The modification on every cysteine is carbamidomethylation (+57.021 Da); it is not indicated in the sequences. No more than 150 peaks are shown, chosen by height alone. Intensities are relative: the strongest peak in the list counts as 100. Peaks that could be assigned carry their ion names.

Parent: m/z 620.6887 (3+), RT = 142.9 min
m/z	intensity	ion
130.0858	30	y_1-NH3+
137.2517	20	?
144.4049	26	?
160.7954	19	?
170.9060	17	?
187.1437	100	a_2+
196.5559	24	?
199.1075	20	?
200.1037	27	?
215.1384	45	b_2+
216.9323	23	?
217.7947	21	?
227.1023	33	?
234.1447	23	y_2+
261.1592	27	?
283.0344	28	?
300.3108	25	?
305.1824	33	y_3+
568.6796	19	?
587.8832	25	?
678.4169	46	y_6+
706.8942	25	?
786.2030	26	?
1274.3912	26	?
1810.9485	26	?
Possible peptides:
1) TLAQLNPETTLFIIASK (prob. 0.90)
Modified residues: none | Molecular formula: C85H142N20O26 | Monoisotopic mass: 1859.0404 Da | Precursor mass error: +2.1 ppm | Matched intensity: 38% | Cleavages seen: 4 of 16 | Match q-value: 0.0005 | Source protein: Glucose-6-phosphate isomerase (GPI, A0A671TJT3) | Species: Sparus aurata | Measured neutral mass: 1859.044 Da

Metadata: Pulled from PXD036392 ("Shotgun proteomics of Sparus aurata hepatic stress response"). Taxon: Sparus aurata. Conditions of this sample: material: liver; trial: net handling; time: 45 days. Protein cleavage by trypsin. Source instrument: Q Exactive.